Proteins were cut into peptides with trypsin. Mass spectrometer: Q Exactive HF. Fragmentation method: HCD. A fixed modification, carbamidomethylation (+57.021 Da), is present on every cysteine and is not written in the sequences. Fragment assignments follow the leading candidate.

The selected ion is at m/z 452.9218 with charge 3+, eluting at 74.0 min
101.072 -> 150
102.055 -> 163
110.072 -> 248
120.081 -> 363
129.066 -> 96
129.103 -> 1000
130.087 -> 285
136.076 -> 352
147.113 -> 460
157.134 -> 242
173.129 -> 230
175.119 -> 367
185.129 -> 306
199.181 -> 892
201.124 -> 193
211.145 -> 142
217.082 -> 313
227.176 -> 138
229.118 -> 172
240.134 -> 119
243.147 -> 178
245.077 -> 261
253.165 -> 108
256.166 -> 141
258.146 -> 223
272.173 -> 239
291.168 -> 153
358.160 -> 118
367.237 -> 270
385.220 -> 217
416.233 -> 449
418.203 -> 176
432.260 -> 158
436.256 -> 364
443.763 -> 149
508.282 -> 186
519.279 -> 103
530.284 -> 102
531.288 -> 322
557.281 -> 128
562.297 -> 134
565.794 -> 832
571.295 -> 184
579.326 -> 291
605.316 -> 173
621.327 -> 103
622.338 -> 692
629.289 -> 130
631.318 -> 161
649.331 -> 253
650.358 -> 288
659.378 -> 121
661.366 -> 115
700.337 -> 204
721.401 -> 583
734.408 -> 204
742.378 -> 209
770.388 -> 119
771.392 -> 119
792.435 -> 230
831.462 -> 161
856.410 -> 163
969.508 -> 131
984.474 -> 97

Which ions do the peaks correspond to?
147.113 = y1 +K, 443.763 = y7^2, 508.282 = y8^2 +E, 565.794 = y9^2 +D, 622.338 = y10^2 +I, 227.176 = b2 +II, 129.103 = y1-18, 130.087 = y1-17, 258.146 = y2-17, 557.281 = y9-17^2, 199.181 = a2, 358.160 = int(IDE), 385.220 = int(IRD), 101.072 = imm. Q, 102.055 = imm. E

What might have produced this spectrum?
IIDEIRDLNQK (very high)